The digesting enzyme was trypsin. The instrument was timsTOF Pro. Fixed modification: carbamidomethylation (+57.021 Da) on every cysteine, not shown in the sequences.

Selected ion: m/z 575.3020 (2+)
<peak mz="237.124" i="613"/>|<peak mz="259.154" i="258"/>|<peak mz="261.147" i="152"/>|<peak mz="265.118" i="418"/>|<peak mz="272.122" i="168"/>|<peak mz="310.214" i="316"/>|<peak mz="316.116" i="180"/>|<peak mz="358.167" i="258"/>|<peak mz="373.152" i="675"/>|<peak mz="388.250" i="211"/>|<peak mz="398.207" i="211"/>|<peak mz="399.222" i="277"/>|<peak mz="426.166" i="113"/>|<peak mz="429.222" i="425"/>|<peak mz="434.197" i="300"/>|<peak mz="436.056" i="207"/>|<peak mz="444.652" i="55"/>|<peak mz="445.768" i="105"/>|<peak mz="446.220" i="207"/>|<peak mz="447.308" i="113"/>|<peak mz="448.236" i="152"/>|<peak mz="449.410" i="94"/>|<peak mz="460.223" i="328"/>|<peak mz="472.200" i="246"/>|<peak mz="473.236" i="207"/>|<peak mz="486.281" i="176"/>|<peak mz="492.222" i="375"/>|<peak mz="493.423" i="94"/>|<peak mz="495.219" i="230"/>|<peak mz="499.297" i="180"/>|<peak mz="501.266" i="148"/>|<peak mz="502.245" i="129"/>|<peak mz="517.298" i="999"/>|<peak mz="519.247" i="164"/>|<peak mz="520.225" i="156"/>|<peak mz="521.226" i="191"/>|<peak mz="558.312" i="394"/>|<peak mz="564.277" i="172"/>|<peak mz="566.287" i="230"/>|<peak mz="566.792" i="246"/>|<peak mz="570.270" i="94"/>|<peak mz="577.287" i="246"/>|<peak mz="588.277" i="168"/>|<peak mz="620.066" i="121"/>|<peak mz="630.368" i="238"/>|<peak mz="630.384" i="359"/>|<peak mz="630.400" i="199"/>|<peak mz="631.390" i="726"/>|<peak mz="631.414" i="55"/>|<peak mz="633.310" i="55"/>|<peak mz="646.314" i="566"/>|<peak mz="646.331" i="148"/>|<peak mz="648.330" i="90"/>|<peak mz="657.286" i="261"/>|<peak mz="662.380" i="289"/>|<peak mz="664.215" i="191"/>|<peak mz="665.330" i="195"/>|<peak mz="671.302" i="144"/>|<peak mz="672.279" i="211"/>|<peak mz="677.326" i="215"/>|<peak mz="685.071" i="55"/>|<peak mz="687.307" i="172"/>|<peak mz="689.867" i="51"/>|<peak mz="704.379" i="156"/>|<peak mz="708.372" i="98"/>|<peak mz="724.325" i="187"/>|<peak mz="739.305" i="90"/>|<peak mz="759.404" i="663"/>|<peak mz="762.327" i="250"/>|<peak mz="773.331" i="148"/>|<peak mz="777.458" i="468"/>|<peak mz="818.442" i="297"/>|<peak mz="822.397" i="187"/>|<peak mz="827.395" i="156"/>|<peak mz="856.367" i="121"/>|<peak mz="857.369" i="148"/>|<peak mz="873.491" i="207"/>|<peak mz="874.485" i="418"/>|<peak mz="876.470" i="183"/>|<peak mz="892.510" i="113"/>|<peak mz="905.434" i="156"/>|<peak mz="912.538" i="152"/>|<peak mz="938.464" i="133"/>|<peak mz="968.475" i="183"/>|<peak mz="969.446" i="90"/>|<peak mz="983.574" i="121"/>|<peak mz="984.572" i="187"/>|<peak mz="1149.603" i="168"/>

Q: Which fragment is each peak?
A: y3+ = 388.25 | y4+ = 517.30 | y4++ = 259.15 | y5+ = 630.38 | y6+ = 777.46 | b3+ = 373.15 | b4+ = 520.23 | b5+ = 633.31 | y4-H2O+ = 499.30 | y7-H2O+ = 873.49 | y7-NH3+ = 874.49 | prec-H2O++ = 566.29 | prec-NH3++ = 566.79 | prec+ = 1149.60

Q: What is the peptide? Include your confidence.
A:
1) (pyro)-QFNFIEIQK (confidence 99%)

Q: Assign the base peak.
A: The ion observed at m/z 517.298 is y4+. It represents the last 4 residues (EIQK), charge 1+.

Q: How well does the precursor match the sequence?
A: The calculated value is m/z 575.3006, and the resulting error is +2.5 ppm.

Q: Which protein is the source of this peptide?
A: DUF4249 domain-containing protein (SAMN05444388_10681, A0A1M5PXD9), residues 83 to 91.

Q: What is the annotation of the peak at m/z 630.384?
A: Peak m/z 630.384 -> y5+: the last 5 residues (IEIQK), charge 1+.